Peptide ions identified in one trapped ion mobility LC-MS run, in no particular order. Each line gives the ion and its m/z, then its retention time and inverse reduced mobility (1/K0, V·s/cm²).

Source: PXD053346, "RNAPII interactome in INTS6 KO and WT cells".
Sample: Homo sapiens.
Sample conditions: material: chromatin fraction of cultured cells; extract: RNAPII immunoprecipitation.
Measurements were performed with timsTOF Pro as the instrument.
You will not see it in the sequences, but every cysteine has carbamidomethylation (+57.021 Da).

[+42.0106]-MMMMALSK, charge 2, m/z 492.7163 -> 1/K0 0.821, RT 41.8 min
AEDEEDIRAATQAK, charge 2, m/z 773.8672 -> 1/K0 1.034, RT 12.1 min
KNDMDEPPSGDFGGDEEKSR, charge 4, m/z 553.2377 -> 1/K0 0.789, RT 12.9 min
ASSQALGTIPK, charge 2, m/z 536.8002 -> 1/K0 0.866, RT 15.6 min
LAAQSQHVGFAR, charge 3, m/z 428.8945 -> 1/K0 0.787, RT 12.3 min
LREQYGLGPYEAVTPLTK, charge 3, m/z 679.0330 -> 1/K0 0.879, RT 27.2 min
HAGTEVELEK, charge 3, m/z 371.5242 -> 1/K0 0.700, RT 9.5 min
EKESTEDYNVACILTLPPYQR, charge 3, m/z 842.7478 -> 1/K0 0.924, RT 33.5 min
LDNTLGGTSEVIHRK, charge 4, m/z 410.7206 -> 1/K0 0.718, RT 14.1 min
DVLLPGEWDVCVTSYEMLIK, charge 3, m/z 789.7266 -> 1/K0 1.012, RT 42.8 min
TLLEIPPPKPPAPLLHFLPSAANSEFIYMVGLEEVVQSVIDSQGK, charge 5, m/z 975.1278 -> 1/K0 1.201, RT 42.9 min
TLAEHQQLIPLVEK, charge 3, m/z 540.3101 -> 1/K0 0.885, RT 24.9 min
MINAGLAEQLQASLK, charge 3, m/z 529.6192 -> 1/K0 0.830, RT 33.4 min
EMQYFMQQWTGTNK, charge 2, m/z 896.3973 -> 1/K0 1.071, RT 31.4 min
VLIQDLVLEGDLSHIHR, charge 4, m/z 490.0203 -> 1/K0 0.753, RT 33.4 min
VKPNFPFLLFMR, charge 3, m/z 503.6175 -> 1/K0 0.763, RT 42.1 min
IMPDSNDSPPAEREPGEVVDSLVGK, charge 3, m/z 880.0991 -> 1/K0 0.945, RT 28.9 min
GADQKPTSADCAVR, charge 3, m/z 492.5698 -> 1/K0 0.751, RT 7.1 min
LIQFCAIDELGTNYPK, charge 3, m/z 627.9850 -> 1/K0 0.885, RT 35.5 min
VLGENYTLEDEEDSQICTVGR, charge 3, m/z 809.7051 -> 1/K0 0.974, RT 26.9 min
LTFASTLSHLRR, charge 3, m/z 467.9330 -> 1/K0 0.773, RT 22.8 min
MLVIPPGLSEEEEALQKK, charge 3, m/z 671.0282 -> 1/K0 0.899, RT 32.2 min
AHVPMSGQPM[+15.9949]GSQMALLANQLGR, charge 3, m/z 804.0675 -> 1/K0 0.928, RT 28.3 min
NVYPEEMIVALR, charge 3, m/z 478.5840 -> 1/K0 0.770, RT 34.8 min
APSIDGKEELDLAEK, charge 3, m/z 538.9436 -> 1/K0 0.809, RT 19.8 min
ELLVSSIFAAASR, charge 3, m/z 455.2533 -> 1/K0 0.767, RT 40.6 min
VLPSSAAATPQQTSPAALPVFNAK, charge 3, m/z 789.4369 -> 1/K0 1.027, RT 30.9 min
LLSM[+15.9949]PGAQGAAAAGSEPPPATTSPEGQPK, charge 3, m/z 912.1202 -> 1/K0 0.948, RT 18.2 min
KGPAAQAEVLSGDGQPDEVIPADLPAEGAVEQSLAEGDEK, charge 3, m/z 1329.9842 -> 1/K0 1.171, RT 34.0 min
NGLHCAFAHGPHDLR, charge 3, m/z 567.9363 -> 1/K0 0.838, RT 13.2 min
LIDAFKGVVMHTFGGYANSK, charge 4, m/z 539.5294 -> 1/K0 0.844, RT 32.6 min
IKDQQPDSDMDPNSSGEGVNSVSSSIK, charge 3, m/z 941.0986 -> 1/K0 0.968, RT 17.5 min
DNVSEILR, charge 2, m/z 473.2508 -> 1/K0 0.791, RT 21.2 min
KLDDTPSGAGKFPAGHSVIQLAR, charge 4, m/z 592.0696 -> 1/K0 0.906, RT 20.3 min
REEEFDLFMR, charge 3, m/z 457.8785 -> 1/K0 0.735, RT 29.1 min
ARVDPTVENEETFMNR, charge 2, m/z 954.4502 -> 1/K0 1.091, RT 19.6 min
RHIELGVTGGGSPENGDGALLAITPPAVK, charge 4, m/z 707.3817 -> 1/K0 0.964, RT 29.6 min
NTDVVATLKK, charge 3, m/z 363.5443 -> 1/K0 0.688, RT 12.7 min
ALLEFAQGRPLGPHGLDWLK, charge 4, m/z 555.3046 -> 1/K0 0.886, RT 34.8 min
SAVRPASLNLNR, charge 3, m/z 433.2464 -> 1/K0 0.756, RT 14.7 min
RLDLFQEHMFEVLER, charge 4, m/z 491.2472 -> 1/K0 0.786, RT 34.9 min
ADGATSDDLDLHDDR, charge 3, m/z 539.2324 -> 1/K0 0.814, RT 13.9 min
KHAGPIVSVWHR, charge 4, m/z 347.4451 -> 1/K0 0.696, RT 13.7 min
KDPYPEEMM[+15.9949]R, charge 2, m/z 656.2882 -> 1/K0 0.898, RT 11.8 min
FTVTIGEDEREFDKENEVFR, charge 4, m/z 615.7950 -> 1/K0 0.866, RT 27.9 min
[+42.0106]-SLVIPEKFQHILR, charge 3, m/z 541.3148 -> 1/K0 0.822, RT 34.6 min
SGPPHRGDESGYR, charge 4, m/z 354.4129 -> 1/K0 0.671, RT 5.4 min
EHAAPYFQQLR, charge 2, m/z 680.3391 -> 1/K0 0.927, RT 18.7 min
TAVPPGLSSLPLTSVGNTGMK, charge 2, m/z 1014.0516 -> 1/K0 1.146, RT 34.5 min
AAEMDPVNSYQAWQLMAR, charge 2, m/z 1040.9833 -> 1/K0 1.140, RT 35.3 min
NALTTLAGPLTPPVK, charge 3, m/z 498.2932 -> 1/K0 0.797, RT 32.6 min
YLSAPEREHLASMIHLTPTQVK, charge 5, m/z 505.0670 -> 1/K0 0.871, RT 26.1 min
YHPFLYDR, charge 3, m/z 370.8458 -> 1/K0 0.694, RT 18.5 min
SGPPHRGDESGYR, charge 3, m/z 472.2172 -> 1/K0 0.743, RT 5.4 min
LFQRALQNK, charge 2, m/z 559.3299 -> 1/K0 0.890, RT 30.8 min
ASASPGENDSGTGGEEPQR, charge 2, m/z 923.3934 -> 1/K0 1.029, RT 7.7 min
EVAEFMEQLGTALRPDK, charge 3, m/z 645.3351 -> 1/K0 0.873, RT 36.4 min
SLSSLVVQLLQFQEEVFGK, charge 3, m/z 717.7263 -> 1/K0 0.921, RT 43.0 min
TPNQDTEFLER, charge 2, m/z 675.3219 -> 1/K0 0.930, RT 19.1 min
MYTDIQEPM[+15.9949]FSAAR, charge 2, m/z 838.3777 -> 1/K0 1.036, RT 25.0 min
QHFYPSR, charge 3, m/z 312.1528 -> 1/K0 0.655, RT 9.4 min
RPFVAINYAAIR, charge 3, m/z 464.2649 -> 1/K0 0.786, RT 25.3 min
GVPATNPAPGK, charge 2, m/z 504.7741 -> 1/K0 0.797, RT 8.9 min
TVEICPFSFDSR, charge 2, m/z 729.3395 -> 1/K0 0.966, RT 32.0 min
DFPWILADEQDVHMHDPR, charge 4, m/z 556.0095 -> 1/K0 0.810, RT 33.8 min
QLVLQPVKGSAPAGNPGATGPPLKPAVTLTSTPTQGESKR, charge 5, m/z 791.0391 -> 1/K0 1.064, RT 24.7 min
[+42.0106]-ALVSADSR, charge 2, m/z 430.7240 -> 1/K0 0.777, RT 18.5 min
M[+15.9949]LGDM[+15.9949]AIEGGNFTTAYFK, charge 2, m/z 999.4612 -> 1/K0 1.146, RT 31.6 min
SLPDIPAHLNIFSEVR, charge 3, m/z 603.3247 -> 1/K0 0.837, RT 36.7 min
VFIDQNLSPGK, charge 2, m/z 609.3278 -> 1/K0 0.896, RT 21.9 min